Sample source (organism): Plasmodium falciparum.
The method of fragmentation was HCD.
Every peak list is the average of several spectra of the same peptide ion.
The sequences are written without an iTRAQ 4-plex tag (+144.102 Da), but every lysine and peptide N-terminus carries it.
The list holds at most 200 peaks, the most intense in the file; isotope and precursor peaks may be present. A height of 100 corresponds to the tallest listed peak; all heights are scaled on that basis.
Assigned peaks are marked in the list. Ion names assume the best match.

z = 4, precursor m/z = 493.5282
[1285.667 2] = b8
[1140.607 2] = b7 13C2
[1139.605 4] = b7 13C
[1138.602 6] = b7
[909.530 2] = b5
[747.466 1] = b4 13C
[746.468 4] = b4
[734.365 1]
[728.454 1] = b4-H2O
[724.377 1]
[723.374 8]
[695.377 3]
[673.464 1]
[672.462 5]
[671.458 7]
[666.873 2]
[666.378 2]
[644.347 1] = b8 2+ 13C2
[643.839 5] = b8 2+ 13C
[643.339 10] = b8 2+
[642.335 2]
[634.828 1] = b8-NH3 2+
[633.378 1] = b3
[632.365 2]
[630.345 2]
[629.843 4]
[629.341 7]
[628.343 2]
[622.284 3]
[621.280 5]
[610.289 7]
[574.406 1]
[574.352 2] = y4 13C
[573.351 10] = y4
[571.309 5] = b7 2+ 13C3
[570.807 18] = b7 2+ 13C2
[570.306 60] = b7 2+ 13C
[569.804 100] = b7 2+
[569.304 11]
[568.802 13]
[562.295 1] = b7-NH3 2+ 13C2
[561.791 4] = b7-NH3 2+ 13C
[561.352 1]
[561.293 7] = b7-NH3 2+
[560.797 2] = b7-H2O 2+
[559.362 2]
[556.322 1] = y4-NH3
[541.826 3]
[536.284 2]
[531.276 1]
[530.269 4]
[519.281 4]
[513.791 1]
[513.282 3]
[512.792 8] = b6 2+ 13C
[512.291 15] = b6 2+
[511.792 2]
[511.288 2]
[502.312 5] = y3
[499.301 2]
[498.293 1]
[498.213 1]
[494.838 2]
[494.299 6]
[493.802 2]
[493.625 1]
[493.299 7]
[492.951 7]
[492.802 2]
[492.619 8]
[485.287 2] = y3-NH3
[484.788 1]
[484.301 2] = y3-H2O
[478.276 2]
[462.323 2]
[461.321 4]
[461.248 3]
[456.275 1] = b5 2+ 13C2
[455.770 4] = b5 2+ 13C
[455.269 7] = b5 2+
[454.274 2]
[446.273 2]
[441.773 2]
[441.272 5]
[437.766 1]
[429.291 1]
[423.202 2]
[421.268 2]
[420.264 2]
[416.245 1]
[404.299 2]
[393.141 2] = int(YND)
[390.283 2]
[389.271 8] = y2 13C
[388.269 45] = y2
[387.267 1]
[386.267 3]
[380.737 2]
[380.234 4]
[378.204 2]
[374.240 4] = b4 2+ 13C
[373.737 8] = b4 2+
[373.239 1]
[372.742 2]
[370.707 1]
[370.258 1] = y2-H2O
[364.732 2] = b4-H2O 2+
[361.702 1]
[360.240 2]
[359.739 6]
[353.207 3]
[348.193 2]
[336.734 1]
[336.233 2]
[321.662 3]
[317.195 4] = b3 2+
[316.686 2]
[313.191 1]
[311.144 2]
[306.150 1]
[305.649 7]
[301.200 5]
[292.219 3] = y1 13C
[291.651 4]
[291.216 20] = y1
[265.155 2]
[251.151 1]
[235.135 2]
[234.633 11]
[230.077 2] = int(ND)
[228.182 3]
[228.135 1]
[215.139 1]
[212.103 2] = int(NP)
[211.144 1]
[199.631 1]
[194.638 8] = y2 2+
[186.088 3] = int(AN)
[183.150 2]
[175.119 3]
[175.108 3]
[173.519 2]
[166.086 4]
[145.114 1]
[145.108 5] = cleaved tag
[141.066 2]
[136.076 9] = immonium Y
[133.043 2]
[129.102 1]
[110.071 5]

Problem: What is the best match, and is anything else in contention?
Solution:
  KESLYNDFIANPK (confident)